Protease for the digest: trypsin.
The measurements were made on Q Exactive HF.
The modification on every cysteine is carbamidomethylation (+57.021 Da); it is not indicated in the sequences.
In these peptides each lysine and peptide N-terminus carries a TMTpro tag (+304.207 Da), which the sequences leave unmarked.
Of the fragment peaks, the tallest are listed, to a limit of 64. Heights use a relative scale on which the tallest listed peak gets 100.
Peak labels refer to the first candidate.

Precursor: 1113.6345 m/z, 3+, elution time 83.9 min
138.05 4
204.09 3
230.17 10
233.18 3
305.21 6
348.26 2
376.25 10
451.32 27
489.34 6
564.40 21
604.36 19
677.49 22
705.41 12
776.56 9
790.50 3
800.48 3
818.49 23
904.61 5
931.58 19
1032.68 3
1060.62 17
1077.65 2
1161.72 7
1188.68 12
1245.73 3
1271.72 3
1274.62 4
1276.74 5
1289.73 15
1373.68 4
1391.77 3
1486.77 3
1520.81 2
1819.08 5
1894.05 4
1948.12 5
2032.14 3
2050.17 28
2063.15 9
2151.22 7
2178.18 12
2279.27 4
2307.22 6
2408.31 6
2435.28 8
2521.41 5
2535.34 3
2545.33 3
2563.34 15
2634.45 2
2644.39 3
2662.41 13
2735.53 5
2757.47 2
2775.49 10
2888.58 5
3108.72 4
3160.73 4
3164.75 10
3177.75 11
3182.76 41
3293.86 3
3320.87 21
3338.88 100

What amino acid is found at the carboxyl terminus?
K (lysine).

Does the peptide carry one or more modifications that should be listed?
No reportable modification.

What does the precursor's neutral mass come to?
It comes to 3337.882 Da, via (m/z − 1.00728) × 3.

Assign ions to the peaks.
451.32,y1+ +K
564.40,y2+ +I
677.49,y3+ +I
776.56,y4+ +V
904.61,y5+ +Q
1032.68,y6+ +Q
1161.72,y7+ +E
1276.74,y8+ +D
1391.77,y9+ +D
1520.81,y10+ +E
2050.17,y12+ +PK
2151.22,y13+ +T
2279.27,y14+ +Q
2408.31,y15+ +E
2521.41,y16+ +L
2735.53,y18+ +TL
376.25,b1+ +A
489.34,b2+ +L
604.36,b3+ +D
705.41,b4+ +T
818.49,b5+ +L
931.58,b6+ +L
1060.62,b7+ +E
1188.68,b8+ +Q
1289.73,b9+ +T
1819.08,b11+ +PK
1948.12,b12+ +E
2063.15,b13+ +D
2178.18,b14+ +D
2307.22,b15+ +E
2435.28,b16+ +Q
2563.34,b17+ +Q
2662.41,b18+ +V
2775.49,b19+ +I
2888.58,b20+ +I
2032.14,y12-H2O+
800.48,b5-H2O+
1271.72,b9-H2O+
2545.33,b17-H2O+
2644.39,b18-H2O+
2757.47,b19-H2O+
348.26,a1+
790.50,a5+
2535.34,a17+
3338.88,p+
305.21,intact tag

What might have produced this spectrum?
ALDTLLEQTPKEDDEQQVIIK
Match confidence: 0.99
Other candidates: nothing close

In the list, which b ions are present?
b1, b2, b3, b4, b5, b6, b7, b8, b9, b11, b12, b13, b14, b15, b16, b17, b18, b19 and b20.

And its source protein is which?
Dmx-like 2 (Dmxl2, F1M3W5), residues 1812 to 1832.